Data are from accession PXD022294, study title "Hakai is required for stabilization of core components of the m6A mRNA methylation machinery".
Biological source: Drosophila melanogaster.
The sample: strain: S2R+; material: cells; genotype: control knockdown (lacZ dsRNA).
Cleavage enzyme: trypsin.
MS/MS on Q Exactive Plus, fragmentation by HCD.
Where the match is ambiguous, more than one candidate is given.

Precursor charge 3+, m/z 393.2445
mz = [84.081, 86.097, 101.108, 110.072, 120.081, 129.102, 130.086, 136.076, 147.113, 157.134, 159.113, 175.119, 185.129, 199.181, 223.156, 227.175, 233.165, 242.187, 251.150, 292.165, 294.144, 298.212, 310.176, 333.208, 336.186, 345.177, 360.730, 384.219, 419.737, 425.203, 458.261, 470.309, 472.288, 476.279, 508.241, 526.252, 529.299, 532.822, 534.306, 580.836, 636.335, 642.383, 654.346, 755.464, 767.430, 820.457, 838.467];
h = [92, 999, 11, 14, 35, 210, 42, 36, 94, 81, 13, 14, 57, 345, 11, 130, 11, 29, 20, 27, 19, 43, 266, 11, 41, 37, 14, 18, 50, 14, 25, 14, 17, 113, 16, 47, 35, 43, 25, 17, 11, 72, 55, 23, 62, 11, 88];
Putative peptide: LLLALKTDYK
Assignment confidence: 99%
Error: -0.1 ppm | Bonds covered: 9 of 9 | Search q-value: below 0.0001 | Precursor neutral mass: 1176.712 Da | Residues the ladder does not order: none
Peak labels: 86.097 -> imm(L/I) | 199.181 -> a2 | 310.176 -> y2 | 129.102 -> y1-H2O | 227.175 -> b2 | 476.279 -> y8²⁺ | 147.113 -> y1 | 84.081 -> imm(K-NH3) | 838.467 -> y7 | 157.134 -> int(LA-CO) | 767.430 -> y6 | 185.129 -> int(LA) | 654.346 -> y5 | 419.737 -> y7²⁺ | 526.252 -> y4 | 532.822 -> y9²⁺ | 298.212 -> int(LLA) | 130.086 -> y1-NH3 | 345.177 -> int(KTD) | 136.076 -> imm(Y) | 242.187 -> int(LK) | 292.165 -> y2-H2O | 458.261 -> int(LKTD) | 384.219 -> y6²⁺ | 508.241 -> y4-H2O | 425.203 -> y3 | 636.335 -> y5-H2O | 820.457 -> y7-H2O | 101.108 -> imm(K)